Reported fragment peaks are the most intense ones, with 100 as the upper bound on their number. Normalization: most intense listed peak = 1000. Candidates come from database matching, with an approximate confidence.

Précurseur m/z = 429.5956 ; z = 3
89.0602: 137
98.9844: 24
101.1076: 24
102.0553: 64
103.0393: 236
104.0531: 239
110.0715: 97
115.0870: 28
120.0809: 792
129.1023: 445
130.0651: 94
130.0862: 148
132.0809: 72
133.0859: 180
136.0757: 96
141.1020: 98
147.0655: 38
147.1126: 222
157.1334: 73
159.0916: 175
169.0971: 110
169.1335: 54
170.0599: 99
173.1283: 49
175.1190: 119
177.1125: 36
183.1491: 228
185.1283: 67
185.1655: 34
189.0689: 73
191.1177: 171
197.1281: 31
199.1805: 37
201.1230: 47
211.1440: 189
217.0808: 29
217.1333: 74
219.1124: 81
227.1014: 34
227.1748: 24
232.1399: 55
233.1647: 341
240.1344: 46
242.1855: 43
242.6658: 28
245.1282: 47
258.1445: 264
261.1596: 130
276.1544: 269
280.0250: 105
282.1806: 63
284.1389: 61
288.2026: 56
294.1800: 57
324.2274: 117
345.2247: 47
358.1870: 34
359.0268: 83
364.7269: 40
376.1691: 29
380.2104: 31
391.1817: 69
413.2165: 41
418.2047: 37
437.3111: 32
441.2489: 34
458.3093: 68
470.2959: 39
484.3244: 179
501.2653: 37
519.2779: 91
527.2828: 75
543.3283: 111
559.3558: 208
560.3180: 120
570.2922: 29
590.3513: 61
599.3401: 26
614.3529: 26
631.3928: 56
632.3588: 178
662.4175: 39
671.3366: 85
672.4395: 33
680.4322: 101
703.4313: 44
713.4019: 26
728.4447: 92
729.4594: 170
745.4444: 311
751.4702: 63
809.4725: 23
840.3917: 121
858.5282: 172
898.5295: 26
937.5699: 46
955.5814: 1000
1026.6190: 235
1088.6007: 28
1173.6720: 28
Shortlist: {"IFAPLLLKDEK": "confident"}
Theoretical neutral mass: 1285.7646 Da
Backbone bonds with an ion: 9 of 10
Protein match: Cytoplasmic dynein 2 heavy chain 1 (NEMVEDRAFT_v1g244113, A7SBE7)
Species: Nematostella vectensis
Measured neutral mass: 1285.765 Da
Fragment ions:
y1 147.1126
y2 276.1544
y3 391.1817
y4 519.2779
y5 632.3588
y6 745.4444
y7 858.5282
y8 955.5814
y9 1026.6190
b2 261.1596
y1-H2O 129.1023
y1-NH3 130.0862
y2-H2O 258.1445
y4-H2O 501.2653
y5-H2O 614.3529
y8-H2O 937.5699
a2 233.1647
internal APL 282.1806
internal PLL 324.2274
internal PLLL 437.3111
internal LLKD 470.2959
internal PLLLKD 680.4322
imm K 101.1076
imm E 102.0553
imm F 120.0809

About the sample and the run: The material is from Nematostella vectensis. Proteolytic enzyme: trypsin. Which instrument? Q Exactive. Note that fragments of known charge are reported as if singly charged.